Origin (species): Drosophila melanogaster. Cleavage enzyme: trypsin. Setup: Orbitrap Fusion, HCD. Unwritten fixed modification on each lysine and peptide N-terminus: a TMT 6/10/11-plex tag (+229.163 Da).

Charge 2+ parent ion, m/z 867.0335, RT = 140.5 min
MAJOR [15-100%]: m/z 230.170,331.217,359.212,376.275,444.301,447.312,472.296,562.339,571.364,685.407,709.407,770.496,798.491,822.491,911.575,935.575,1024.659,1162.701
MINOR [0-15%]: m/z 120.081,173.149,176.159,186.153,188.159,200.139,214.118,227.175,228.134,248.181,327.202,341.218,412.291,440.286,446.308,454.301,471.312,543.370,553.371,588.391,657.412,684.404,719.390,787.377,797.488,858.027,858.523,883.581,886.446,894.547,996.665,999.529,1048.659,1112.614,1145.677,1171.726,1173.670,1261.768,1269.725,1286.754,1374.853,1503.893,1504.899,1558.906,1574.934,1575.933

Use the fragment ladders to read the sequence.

Since the precursor at m/z 867.0335 has charge 2+, its neutral mass is 1732.052 Da.

y ladder as read from the C-terminus, with water plus a proton (19.018) as the base:
y1 376.275: +357.257 = K(+229.16)
y2 447.312: +71.037 = A
y3 562.339: +115.027 = D
y4 709.407: +147.068 = F
y5 822.491: +113.084 = L/I
y6 935.575: +113.084 = L/I
y7 1048.659: +113.084 = L/I
y8 1162.701: +114.042 = N
y9 1261.768: +99.067 = V
y10 1374.853: +113.085 = L/I
Gap from the last y ion to MH+: 358.21 = E with the terminal +229.16

In the b series, reading runs from the N-terminus and begins at a proton (1.007):
b1 359.212: +358.205 = E with the terminal +229.16
b2 472.296: +113.084 = L/I
b3 571.364: +99.068 = V
b4 685.407: +114.043 = N
b5 798.491: +113.084 = L/I
b6 911.575: +113.084 = L/I
b7 1024.659: +113.084 = L/I
b8 1171.726: +147.067 = F
b9 1286.754: +115.028 = D
Subtract the last b ion from the whole peptide (MH+, less water): 428.30 = a gap (could be A + K(+229.16), in either order)

Peptide: ELVNLLIFDAK | calculated mass: 1732.054 Da. The mass differences alone cannot distinguish L from I.

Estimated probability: 99%
Explained peaks: 120.081 is Imm-F; 200.139 is internal NL-28; 214.118 is internal VN; 227.175 is internal LL; 228.134 is internal NL; 230.170 is intact tag; 327.202 is internal LVN; 331.217 is a1; 341.218 is internal NLL; 359.212 is b1; 376.275 is y1; 440.286 is internal LVNL; 444.301 is a2; 447.312 is y2; 454.301 is internal NLLI; 472.296 is b2; 543.370 is a3; 562.339 is y3; 571.364 is b3; 657.412 is a4; 685.407 is b4; 709.407 is y4; 770.496 is a5; 798.491 is b5; 822.491 is y5; 858.027 is p-18(2+); 858.523 is p-17(2+); 883.581 is a6; 894.547 is b6-17; 911.575 is b6; 935.575 is y6; 996.665 is a7; 1024.659 is b7; 1048.659 is y7; 1145.677 is y8-17; 1162.701 is y8; 1171.726 is b8; 1261.768 is y9; 1269.725 is b9-17; 1286.754 is b9; 1374.853 is y10